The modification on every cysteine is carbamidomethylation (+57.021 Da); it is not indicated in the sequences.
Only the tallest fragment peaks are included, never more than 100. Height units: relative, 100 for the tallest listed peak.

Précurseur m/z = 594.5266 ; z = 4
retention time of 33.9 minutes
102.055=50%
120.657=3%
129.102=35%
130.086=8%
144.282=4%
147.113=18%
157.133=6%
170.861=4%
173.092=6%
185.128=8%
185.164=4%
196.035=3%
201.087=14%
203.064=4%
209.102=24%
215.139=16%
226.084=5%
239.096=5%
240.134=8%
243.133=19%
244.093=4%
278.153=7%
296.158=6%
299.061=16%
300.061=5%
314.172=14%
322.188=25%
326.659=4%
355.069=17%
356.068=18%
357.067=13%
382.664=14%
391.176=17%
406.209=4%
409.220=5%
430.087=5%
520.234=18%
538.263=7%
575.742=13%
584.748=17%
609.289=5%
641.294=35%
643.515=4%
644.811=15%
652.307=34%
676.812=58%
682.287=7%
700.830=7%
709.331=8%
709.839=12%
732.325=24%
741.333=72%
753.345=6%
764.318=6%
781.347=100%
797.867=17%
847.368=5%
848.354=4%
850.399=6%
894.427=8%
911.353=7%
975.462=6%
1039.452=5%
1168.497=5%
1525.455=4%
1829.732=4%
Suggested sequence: AHLSENELEALEKNDM[+15.9949]EQMK (confidence 0.99)
Elemental formula: C97H159N27O38S2
Error: -0.3 ppm
Bond coverage: 16 of 19
Stretches of unproven order: A1-H2, N14-D15, M16-E17
Assignments: 147.11 = y1; 278.15 = y2; 406.21 = y3; 682.29 = y5; 911.35 = y7; 1039.45 = y8; 520.23 = y8^2+; 1168.50 = y9; 584.75 = y9^2+; 641.29 = y10^2+; 676.81 = y11^2+; 741.33 = y12^2+; 797.87 = y13^2+; 209.10 = b2; 322.19 = b3; 409.22 = b4; 538.26 = b5; 652.31 = b6; 326.66 = b6^2+; 781.35 = b7; 391.18 = b7^2+; 894.43 = b8; 129.10 = y1-H2O; 130.09 = y1-NH3; 575.74 = y9-H2O^2+; 644.81 = y11-CH4SO^2+; 709.33 = y12-CH4SO^2+; 732.33 = y12-H2O^2+; 764.32 = b7-NH3; 382.66 = b7-NH3^2+; 157.13 = int AL-CO; 173.09 = int EA-CO; 185.13 = int AL; 201.09 = int EA; 215.14 = int EL-CO; 226.08 = int EN-H2O; 243.13 = int EL; 244.09 = int EN; 296.16 = int LEA-H2O; 314.17 = int LEA; 102.06 = imm(E); 709.84 = y12-CH4SO^2+ isotope

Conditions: Source species: Homo sapiens. Sample details: strain: HEK293; material: cells; extract: anti-FLAG immunoprecipitate. Protease for the digest: trypsin. The spectra were recorded with HCD fragmentation.